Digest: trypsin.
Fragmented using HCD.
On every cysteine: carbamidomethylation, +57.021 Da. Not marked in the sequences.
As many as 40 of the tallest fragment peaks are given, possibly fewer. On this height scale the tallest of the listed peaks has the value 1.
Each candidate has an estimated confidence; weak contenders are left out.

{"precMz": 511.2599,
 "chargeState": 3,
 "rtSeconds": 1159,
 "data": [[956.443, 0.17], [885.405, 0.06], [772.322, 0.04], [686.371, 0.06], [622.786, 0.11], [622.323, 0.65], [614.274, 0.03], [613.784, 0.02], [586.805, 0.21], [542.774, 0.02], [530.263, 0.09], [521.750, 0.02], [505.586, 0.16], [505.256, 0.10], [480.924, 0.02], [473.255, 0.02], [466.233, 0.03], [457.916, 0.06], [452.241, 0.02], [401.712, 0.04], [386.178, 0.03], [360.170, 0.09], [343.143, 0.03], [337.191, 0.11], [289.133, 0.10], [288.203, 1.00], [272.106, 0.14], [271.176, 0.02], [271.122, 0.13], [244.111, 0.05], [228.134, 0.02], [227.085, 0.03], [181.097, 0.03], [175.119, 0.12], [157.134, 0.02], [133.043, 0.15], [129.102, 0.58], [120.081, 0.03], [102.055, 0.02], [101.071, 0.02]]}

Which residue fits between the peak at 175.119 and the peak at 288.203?
The difference is 113.084, which corresponds to leucine or isoleucine (L/I), residue mass 113.084.

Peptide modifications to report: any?
No, there is none to report.

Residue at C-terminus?
Arginine (R)

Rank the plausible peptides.
  CKALQEENRDLR | 99%

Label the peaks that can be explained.
101.071 is immonium Q; 102.055 is immonium E; 133.043 is a1; 175.119 is y1; 271.122 is b2-H2O; 271.176 is y2-NH3; 272.106 is b2-NH3; 288.203 is y2; 289.133 is b2; 337.191 is y5++; 343.143 is b3-NH3; 360.170 is b3; 386.178 is internal NRD; 401.712 is y6++; 457.916 is y11+++; 466.233 is y7++; 473.255 is b4; 505.256 is precursor-H2O+++; 505.586 is precursor-NH3+++; 521.750 is y8-NH3++; 530.263 is y8++; 586.805 is y9++; 613.784 is b10-H2O++; 614.274 is b10-NH3++; 622.323 is y10++; 622.786 is b10++; 686.371 is y11++